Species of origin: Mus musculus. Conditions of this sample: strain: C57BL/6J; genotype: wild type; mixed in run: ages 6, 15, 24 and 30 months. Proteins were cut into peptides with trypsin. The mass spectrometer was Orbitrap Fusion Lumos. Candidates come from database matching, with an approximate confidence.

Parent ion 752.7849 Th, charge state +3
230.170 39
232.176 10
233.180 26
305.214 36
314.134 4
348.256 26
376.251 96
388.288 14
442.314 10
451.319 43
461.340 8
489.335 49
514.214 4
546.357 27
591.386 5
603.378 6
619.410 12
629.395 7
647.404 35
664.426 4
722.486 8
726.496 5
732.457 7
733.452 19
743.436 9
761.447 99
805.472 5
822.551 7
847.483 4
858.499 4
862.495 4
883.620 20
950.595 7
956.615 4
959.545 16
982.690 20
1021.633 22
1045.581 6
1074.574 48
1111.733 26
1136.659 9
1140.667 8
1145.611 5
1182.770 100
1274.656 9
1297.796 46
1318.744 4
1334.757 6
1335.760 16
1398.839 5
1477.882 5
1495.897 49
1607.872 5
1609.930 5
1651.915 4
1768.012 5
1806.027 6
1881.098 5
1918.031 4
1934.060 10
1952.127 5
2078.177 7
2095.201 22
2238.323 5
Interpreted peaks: y(1) at 451.319 | y(2) at 883.620 | y(2)^2 at 442.314 | y(3) at 982.690 | y(4) at 1111.733 | y(5) at 1182.770 | y(6) at 1297.796 | y(7) at 1398.839 | y(8) at 1495.897 | y(9) at 1609.930 | y(9)^2 at 805.472 | y(11) at 1768.012 | y(12) at 1881.098 | b(1) at 376.251 | b(2) at 489.335 | b(3) at 546.357 | b(4) at 647.404 | b(5) at 761.447 | b(6) at 858.499 | b(7) at 959.545 | b(8) at 1074.574 | b(9) at 1145.611 | b(10) at 1274.656 | b(12) at 1806.027 | y(8)-H2O at 1477.882 | y(10)-NH3^2 at 847.483 | b(4)-H2O at 629.395 | b(5)-H2O at 743.436 | a(1) at 348.256 | a(2) at 461.340 | a(4) at 619.410 | a(5) at 733.452 | internal PTN[+0.9840] at 314.134 | internal PTN[+0.9840]AE at 514.214 | internal AEVK[+304.2071] at 732.457 | whole tag at 305.214
What it could be:
#1 [+304.2071]-ALGTNPTN[+0.9840]AEVK[+304.2071]K[+304.2071] (confidence 99%)
Modifications: a TMTpro tag on the N-terminus, deamidation on N8, a TMTpro tag on K12 and a TMTpro tag on K13; Molecular formula: C81[13C]21H173N19[15N]6O30; Error: +1.0 ppm; Cleavages seen: 12 of 12; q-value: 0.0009; Source protein: Myosin light chain 1/3, skeletal muscle isoform (Myl1, P05977); Organism: Mus musculus